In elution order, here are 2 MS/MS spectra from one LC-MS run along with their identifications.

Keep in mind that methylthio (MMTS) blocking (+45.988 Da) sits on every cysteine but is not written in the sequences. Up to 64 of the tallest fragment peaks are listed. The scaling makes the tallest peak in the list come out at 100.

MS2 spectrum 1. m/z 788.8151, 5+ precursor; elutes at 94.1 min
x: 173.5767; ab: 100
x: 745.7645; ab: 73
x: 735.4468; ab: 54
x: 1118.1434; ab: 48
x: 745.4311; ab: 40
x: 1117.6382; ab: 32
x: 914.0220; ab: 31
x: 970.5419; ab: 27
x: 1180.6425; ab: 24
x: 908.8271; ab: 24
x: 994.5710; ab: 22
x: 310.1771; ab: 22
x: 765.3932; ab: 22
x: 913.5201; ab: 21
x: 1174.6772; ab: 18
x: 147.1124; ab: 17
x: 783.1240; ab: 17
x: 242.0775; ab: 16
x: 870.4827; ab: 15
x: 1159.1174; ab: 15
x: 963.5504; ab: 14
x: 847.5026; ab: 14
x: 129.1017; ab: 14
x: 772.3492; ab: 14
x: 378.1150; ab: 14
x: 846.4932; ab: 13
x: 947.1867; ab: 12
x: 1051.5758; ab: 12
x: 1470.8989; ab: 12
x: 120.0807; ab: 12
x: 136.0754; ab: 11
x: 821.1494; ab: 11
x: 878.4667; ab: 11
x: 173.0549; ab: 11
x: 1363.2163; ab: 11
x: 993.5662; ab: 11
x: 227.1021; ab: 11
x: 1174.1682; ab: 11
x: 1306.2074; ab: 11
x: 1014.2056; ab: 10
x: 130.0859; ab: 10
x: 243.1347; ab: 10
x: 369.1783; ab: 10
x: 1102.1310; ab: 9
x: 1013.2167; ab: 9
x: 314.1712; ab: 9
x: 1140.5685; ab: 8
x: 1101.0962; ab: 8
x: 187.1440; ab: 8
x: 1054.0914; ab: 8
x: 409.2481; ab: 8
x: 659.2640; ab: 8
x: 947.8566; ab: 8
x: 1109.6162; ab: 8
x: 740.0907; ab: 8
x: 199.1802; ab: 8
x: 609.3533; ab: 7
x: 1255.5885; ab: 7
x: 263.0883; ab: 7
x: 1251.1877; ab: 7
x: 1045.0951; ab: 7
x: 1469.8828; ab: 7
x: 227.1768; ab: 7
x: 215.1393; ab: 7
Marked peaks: 745.7645 -> y19(3+) 13C | 735.4468 -> y12(2+) | 1118.1434 -> y19(2+) 13C | 745.4311 -> y19(3+) | 1117.6382 -> y19(2+) | 908.8271 -> y23(3+) | 310.1771 -> y2 | 1174.6772 -> y20(2+) 13C | 147.1124 -> y1 | 783.1240 -> y20(3+) | 242.0775 -> b3-H2O | 870.4827 -> y22(3+) | 129.1017 -> y1-H2O | 772.3492 -> b9-H2O | 378.1150 -> int. LDC | 1470.8989 -> y12 13C | 136.0754 -> Imm-Y | 173.0549 -> b2 | 1174.1682 -> y20(2+) | 130.0859 -> y1-NH3 | 1013.2167 -> y26(3+) | 314.1712 -> int. LEA | 409.2481 -> y3 | 659.2640 -> b8-H2O | 1469.8828 -> y12
Best hit: DGSASGTTLLEALDCILPPTRPTDKPLRLPLQDVYK [90%]

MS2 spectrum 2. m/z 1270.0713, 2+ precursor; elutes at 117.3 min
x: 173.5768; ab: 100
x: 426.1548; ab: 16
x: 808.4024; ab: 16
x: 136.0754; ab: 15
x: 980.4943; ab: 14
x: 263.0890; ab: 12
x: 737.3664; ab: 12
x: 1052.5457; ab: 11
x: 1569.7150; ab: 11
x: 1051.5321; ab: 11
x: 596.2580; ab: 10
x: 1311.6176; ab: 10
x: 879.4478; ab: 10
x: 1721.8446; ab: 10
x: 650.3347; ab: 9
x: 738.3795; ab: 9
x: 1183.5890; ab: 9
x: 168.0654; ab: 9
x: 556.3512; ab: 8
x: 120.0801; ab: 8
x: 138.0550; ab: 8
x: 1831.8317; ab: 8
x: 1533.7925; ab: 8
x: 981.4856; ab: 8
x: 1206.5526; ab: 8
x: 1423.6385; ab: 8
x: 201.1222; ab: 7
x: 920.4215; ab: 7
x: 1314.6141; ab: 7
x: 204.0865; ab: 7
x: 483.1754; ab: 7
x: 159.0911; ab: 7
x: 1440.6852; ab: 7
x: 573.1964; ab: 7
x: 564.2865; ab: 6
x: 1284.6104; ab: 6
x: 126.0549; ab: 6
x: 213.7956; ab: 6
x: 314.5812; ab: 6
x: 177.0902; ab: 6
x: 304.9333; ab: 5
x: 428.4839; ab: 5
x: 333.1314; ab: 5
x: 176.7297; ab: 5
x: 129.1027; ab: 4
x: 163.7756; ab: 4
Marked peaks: 426.1548 -> b3 | 808.4024 -> y8 | 136.0754 -> Imm-Y | 980.4943 -> y10 | 263.0890 -> b2 | 737.3664 -> y7 | 1051.5321 -> y11 | 596.2580 -> b5 | 1311.6176 -> y13 | 879.4478 -> y9 | 650.3347 -> y6 | 120.0801 -> Imm-F | 483.1754 -> int. CYVA | 129.1027 -> y1-H2O
Best hit: LCYVALDFEQEMATAASSSSLEK [90%]

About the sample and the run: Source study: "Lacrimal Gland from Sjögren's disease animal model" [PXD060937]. Taxonomy: Mus musculus. Lacrimal glands lysed in 8 M urea buffer, sonicated; 200 µg protein digested with trypsin/Lys-C on S-Trap; nanoLC (C18, 120 min gradient) on Orbitrap Fusion, DDA top-20 HCD, label-free quantitation. Sample details: material: lacrimal gland; strain: BALB/c; health: healthy control; time: 38 weeks of age; extract: urea lysate, S-Trap tryptic digest. Digestion enzyme: trypsin. The instrument in this experiment was Orbitrap Fusion ETD; ions were fragmented by HCD.